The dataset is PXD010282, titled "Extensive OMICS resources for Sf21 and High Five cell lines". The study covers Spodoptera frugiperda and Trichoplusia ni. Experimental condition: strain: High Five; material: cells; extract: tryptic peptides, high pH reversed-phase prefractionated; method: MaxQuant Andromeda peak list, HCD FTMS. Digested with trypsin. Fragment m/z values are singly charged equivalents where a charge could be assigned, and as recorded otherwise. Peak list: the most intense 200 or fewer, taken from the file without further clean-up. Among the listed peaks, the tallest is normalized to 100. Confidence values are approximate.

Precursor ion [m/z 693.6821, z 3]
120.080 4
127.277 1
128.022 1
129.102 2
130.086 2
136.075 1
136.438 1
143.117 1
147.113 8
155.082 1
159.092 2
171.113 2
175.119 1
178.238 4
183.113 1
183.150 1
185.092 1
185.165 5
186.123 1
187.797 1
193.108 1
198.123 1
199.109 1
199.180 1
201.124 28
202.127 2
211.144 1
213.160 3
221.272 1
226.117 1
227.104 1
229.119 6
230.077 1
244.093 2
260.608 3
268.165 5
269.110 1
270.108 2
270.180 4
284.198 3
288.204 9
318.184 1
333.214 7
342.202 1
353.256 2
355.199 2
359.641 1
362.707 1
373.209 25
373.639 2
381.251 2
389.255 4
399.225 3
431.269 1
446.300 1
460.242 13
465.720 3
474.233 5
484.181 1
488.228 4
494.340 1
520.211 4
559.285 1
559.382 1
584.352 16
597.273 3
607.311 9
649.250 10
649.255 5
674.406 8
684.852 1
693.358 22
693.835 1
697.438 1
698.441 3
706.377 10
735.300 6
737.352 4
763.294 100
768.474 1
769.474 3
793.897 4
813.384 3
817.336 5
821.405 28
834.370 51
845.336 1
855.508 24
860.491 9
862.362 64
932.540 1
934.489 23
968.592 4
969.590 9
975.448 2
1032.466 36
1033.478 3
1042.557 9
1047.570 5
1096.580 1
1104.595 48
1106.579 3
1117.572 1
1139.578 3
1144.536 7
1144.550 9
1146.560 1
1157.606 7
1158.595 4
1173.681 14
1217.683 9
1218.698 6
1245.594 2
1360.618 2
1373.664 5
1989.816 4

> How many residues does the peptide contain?
A total of 18 residues.

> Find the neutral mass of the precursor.
2078.024 Da, obtained as 3 × (m/z − 1.00728).

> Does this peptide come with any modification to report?
No, none.

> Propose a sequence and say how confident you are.
HMNHENVIGLLDVFSPEK
Confidence in the match: firm

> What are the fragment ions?
y1 = 147.113; y3 = 373.209; y4 = 460.242; y5 = 607.311; y6 = 706.377; y7 = 821.405; y8 = 934.489; y9 = 1047.570; y10 = 1104.595; y11 = 1217.683; b2 = 269.110; b4 = 520.211; b4++ = 260.608; b5 = 649.250; b6 = 763.294; b7 = 862.362; b8 = 975.448; b8++ = 488.228; b9 = 1032.466; b12 = 1373.664; y1-H2O = 129.102; y1-NH3 = 130.086; y3-H2O = 355.199; b6-NH3++ = 373.639; b7-NH3 = 845.336; a6 = 735.300; a7 = 834.370; internal-IG-CO = 143.117; internal-IG = 171.113; internal-SP = 185.092; internal-VI-CO = 185.165; internal-PE-CO = 199.109; internal-LD-CO = 201.124; internal-VI = 213.160; internal-PE = 227.104; internal-LD = 229.119; internal-EN = 244.093; internal-VIG = 270.180; internal-IGL = 284.198; internal-LLD = 342.202; internal-GLLD = 399.225; imm. F = 120.080; internal-LD-CO isotope = 202.127; b9 isotope = 1033.478